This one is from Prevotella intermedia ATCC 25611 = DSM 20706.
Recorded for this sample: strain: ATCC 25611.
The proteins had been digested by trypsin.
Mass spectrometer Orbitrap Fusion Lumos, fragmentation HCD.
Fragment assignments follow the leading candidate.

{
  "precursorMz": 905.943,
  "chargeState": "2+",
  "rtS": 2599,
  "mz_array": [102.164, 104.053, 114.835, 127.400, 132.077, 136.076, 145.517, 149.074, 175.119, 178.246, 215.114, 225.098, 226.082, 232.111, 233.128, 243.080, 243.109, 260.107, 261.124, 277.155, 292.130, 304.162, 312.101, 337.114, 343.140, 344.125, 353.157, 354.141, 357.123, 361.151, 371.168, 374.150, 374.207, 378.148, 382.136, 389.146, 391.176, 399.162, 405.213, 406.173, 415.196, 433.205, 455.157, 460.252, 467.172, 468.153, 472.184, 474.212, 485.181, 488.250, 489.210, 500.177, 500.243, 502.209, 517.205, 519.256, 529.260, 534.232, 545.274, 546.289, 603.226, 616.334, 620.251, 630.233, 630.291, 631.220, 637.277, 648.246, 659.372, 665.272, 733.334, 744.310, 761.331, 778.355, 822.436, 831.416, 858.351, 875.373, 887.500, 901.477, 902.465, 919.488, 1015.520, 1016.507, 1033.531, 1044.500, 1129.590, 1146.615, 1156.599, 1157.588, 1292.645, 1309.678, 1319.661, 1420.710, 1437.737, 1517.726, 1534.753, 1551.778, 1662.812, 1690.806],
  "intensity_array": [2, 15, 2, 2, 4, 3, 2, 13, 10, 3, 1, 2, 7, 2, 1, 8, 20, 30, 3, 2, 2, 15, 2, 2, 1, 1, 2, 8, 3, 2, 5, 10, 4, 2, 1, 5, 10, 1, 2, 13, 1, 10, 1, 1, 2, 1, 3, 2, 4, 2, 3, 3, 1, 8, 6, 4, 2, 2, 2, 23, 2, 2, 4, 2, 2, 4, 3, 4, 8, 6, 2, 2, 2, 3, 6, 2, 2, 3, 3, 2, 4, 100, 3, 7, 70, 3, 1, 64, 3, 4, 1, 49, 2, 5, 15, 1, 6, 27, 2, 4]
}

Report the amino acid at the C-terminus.
Arginine, written R.

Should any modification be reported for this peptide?
No modifications to list.

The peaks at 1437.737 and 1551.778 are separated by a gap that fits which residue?
The distance between the peaks is 114.041, which fits the residue mass of asparagine (N), 114.043.

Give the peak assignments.
ion	m/z
y7	919.488
y8	1033.531
y9	1146.615
y10	1309.678
b2	260.107
y12	1551.778
y4	546.289
internal QN	243.109
y2	304.162
imm. M	104.053
y11	1437.737
internal NQY	406.173
b3	374.150
y1	175.119
y3	433.205
y5	659.372
b4	502.209
b2-NH3	243.080
y8-NH3	1016.507
y6	822.436
b5	665.272
y12-NH3	1534.753
internal QNQ	371.168
y11-NH3	1420.710
b4-NH3	485.181
b5-NH3	648.246
internal NQYL	519.256
y7-NH3	902.465
internal PYI	374.207
imm. Y	136.076
y8-H2O	1015.520
internal PY	261.124
b6	778.355
a5	637.277
b7-NH3	875.373
b3-NH3	357.123
internal QNQY	534.232
b6-NH3	761.331
y13-H2O++	831.416
y4-NH3	529.260
a2	232.111
y7-H2O	901.477
internal QYL	405.213
a4	474.212
y13-NH3	1662.812
internal YL	277.155
internal YLNP	488.250
internal QY	292.130
internal PYILE	616.334
internal QN-CO	215.114
y7++	460.252
internal PY-CO	233.128
y10-NH3	1292.645
y9-NH3	1129.590
y3-H2O	415.196

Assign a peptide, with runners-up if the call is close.
MQNQYLNPYILEER (confident, 99%)

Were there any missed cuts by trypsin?
The peptide contains none.

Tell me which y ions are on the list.
y1, y2, y3, y4, y5, y6, y7, y8, y9, y10, y11 and y12.

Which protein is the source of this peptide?
ATP-dependent Clp protease proteolytic subunit (clpP, A0A2M8M9X5), residues 25 to 38.